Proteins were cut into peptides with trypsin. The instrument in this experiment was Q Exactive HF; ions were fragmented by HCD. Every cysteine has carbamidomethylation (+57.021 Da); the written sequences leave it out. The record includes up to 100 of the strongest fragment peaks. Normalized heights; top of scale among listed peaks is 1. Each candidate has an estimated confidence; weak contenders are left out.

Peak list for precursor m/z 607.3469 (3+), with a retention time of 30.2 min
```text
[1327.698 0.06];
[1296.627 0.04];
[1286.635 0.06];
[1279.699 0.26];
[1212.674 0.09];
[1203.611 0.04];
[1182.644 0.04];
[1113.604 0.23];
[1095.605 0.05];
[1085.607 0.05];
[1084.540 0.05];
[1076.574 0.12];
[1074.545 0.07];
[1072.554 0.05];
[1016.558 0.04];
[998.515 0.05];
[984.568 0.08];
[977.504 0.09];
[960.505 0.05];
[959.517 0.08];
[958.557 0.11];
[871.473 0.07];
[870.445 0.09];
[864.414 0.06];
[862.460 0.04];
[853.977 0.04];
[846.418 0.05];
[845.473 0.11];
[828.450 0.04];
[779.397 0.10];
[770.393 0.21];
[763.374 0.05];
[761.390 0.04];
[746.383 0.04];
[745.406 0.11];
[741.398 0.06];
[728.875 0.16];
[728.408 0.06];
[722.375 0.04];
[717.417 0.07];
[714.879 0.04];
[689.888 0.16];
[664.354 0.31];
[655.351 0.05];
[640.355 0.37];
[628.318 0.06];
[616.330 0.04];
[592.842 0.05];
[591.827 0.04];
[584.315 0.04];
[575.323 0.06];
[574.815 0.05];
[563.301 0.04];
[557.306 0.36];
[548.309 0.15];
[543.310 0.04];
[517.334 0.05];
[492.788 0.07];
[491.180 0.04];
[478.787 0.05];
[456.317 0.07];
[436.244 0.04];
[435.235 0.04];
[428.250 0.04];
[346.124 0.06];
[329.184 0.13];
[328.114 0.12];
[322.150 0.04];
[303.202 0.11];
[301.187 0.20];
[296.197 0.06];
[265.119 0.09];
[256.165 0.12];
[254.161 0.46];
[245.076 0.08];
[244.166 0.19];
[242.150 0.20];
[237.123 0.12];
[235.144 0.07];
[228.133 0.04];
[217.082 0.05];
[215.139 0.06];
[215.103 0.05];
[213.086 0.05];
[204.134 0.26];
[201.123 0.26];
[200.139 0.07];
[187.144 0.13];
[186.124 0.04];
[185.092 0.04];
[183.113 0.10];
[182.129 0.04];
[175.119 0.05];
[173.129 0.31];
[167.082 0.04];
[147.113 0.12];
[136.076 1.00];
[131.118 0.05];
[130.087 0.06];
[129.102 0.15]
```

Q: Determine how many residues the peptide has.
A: Residues: 17.

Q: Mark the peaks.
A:
y1 +K 147.11
y2 +G 204.13
y3 +V 303.20
y5 +TL 517.33
y7 +AE 717.42
y8 +Q 845.47
y9 +L 958.56
y10 +H 1095.61
y10 2+ 548.31
y11 +S 1182.64
y11 2+ 591.83
y12 +P 1279.70
y12 2+ 640.36
y13 2+ +V 689.89
y16 2+ +SLQ 853.98
b2 +IS 201.12
y1-H2O 129.10
y1-NH3 130.09
y2-H2O 186.12
y8-NH3 828.45
y14-NH3 2+ 745.41
b2-H2O 183.11
b3-H2O 296.20
b10-H2O 1085.61
b10-H2O 2+ 543.31
a2 173.13
PSH internal 322.15
SLQ internal 329.18
SLQV internal 428.25
PSHL internal 435.24

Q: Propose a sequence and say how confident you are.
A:
1) ISLQVPSHLQAETLVGK: confident, 99%